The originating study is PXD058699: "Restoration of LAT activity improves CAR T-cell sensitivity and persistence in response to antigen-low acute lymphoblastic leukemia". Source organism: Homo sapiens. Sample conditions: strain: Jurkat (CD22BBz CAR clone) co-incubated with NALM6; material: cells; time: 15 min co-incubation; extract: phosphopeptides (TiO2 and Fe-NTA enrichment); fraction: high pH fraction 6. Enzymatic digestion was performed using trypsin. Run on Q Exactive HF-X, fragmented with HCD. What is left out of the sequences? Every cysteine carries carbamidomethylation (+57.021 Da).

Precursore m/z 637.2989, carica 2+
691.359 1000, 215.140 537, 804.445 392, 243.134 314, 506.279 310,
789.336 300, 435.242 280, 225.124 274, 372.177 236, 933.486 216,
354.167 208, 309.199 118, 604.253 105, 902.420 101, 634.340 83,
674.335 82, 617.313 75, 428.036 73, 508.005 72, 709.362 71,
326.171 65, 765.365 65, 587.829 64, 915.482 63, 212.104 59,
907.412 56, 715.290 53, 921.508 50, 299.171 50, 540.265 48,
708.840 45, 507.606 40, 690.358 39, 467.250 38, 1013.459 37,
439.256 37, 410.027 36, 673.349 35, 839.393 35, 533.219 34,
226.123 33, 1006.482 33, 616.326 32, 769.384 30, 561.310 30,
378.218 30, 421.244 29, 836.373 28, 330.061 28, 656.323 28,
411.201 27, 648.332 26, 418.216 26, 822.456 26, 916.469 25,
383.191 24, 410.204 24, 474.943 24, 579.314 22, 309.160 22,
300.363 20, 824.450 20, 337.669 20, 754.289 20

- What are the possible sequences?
  ELEIGQAGS[+79.9663]QR[+6.0201] (prob. 0.99)

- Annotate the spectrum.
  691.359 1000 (y7-H3PO4+), 215.140 537 (a2+), 804.445 392 (y8-H3PO4+), 243.134 314 (b2+), 506.279 310 (y5-H3PO4+),
789.336 300 (y7+), 435.242 280 (y4-H3PO4+), 225.124 274 (b2-H2O+), 372.177 236 (b3+), 933.486 216 (y9-H3PO4+),
354.167 208 (b3-H2O+), 309.199 118 (y2+), 604.253 105 (y5+), 902.420 101 (y8+), 634.340 83 (y6-H3PO4+),
674.335 82 (?), 617.313 75 (?), 428.036 73 (?), 508.005 72 (?), 709.362 71 (?),
326.171 65 (?), 765.365 65 (?), 587.829 64 (?), 915.482 63 (?), 212.104 59 (?),
907.412 56 (?), 715.290 53 (y6-NH3+), 921.508 50 (?), 299.171 50 (int IGQ), 540.265 48 (?),
708.840 45 (?), 507.606 40 (?), 690.358 39 (?), 467.250 38 (b4-H2O+), 1013.459 37 (y9-H2O+),
439.256 37 (?), 410.027 36 (?), 673.349 35 (?), 839.393 35 (?), 533.219 34 (y4+),
226.123 33 (?), 1006.482 33 (?), 616.326 32 (?), 769.384 30 (?), 561.310 30 (?),
378.218 30 (y3-H3PO4+), 421.244 29 (?), 836.373 28 (?), 330.061 28 (?), 656.323 28 (?),
411.201 27 (?), 648.332 26 (?), 418.216 26 (?), 822.456 26 (?), 916.469 25 (?),
383.191 24 (?), 410.204 24 (?), 474.943 24 (?), 579.314 22 (?), 309.160 22 (?),
300.363 20 (?), 824.450 20 (?), 337.669 20 (?), 754.289 20 (?)

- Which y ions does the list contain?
  y2, y4, y5, y7 and y8.